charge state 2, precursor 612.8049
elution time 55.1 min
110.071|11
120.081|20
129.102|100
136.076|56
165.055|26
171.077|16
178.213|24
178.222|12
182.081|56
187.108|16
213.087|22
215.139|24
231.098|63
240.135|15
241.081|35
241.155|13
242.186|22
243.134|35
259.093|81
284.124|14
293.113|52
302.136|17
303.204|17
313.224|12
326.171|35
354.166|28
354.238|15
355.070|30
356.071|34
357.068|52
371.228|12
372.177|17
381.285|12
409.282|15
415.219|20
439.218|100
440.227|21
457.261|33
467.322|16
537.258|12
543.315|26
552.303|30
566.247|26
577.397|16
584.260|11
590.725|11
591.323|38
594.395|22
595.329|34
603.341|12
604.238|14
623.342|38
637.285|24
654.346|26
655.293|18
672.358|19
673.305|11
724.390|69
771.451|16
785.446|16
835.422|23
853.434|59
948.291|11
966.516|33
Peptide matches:
1. EEIETAIKEY (confidence 0.99)
Elemental formula: C54H85N11O21
Monoisotopic mass: 1223.5921 Da
Cleavages seen: 7 of 9
Protein: Fasciculation and elongation protein zeta-2 (FEZ2, Q9UHY8)
Location: 226-235
Measured neutral mass: 1223.595 Da
Residues whose order the peaks leave open: K8-E9
Ions assigned: 136.076 [immonium Y] | 182.081 [y1] | 215.139 [int. EI-CO] | 231.098 [a2] | 241.081 [b2-H2O] | 242.186 [int. IK] | 243.134 [int. EI] | 259.093 [b2] | 284.124 [int. ETA-H2O] | 293.113 [y2-H2O] | 302.136 [int. ETA] | 313.224 [int. AIK] | 354.166 [b3-H2O] | 371.228 [int. IKE] | 372.177 [b3] | 415.219 [int. IETA] | 439.218 [y3] | 552.303 [y4] | 584.260 [b5-H2O] | 623.342 [y5] | 655.293 [b6-H2O] | 673.305 [b6] | 724.390 [y6] | 835.422 [y7-H2O] | 853.434 [y7] | 966.516 [y8]

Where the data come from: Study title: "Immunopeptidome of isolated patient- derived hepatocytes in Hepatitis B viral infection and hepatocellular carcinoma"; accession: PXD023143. The sample was prepared from Homo sapiens. Conditions of this sample: extract: HLA-I bound peptides (immunoprecipitation). There was no protease digestion in this experiment. Acquired on Orbitrap Fusion Lumos with HCD.